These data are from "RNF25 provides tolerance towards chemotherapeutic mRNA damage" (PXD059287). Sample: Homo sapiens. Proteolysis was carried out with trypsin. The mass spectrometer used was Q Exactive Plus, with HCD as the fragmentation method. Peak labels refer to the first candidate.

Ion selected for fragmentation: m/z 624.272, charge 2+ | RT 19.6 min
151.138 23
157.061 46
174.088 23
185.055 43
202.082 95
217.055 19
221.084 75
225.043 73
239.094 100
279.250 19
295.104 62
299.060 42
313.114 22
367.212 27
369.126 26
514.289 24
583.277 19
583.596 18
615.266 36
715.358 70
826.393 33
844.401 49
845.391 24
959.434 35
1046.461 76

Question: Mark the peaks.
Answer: 151.138: y1; 367.212: y3; 514.289: y4; 715.358: y6; 844.401: y7; 959.434: y8; 1046.461: y9; 202.082: b2; 826.393: y7-18; 185.055: b2-17; 174.088: a2; 615.266: prec-18^2+

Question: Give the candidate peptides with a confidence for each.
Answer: SNSDESNFSEK[Label:2H(4)] [99%]

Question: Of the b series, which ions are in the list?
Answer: b2.

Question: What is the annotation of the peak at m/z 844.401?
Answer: At m/z 844.401: y7, corresponding to the last 7 residues (ESNFSEK), charge 1+.

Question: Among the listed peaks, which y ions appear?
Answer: y1, y3, y4, y6, y7, y8 and y9.

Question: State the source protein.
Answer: B-cell lymphoma/leukemia 10 (BCL10, O95999), residues 136 to 146.